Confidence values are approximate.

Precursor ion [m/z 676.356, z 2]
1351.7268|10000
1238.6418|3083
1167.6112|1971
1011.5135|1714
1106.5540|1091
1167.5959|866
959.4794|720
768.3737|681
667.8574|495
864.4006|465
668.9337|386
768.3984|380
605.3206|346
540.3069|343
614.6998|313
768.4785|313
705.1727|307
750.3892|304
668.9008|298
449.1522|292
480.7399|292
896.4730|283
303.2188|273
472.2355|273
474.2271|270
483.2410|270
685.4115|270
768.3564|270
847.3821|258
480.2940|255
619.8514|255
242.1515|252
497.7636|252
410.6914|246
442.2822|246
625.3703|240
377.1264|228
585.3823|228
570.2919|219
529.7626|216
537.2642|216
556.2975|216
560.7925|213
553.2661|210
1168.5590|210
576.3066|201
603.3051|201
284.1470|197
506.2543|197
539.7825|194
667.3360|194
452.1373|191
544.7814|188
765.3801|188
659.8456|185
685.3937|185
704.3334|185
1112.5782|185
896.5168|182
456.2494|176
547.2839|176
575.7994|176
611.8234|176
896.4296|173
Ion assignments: 667.3360 -> y5+, 768.3737 -> y6+ +T, 896.4730 -> y7+ +K, 1011.5135 -> y8+ +D, 506.2543 -> y8++, 1167.5959 -> y10+ +GV, 1238.6418 -> y11+ +A, 242.1515 -> b3+ +LAG, 456.2494 -> b5+ +VD, 685.3937 -> b7+ +KT, 959.4794 -> b9+ +C[+57.0215]N, 1106.5540 -> b10+ +F, 603.3051 -> b11++ +V, 547.2839 -> y9-NH3++, 667.8574 -> prec-NH3++
Sequences that fit:
1. LAGVDKTC[+57.0215]NFVK (99%)
PTMs: carbamidomethylation on C8 | Theoretical neutral mass: 1350.6966 Da | Matched intensity: 30% | Backbone bonds with an ion: 10 of 11 | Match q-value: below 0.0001 | Residues whose order the peaks leave open: C8-N9

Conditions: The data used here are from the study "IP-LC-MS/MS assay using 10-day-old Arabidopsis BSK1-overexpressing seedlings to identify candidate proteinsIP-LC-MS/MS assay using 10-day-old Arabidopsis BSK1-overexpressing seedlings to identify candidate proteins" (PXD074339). Origin (species): Arabidopsis thaliana. The sample: material: seedlings; time: 10 days; extract: anti-GFP immunoprecipitation. Enzymatic digestion was performed using trypsin. MS instrument: timsTOF Pro | fragmentation: CID.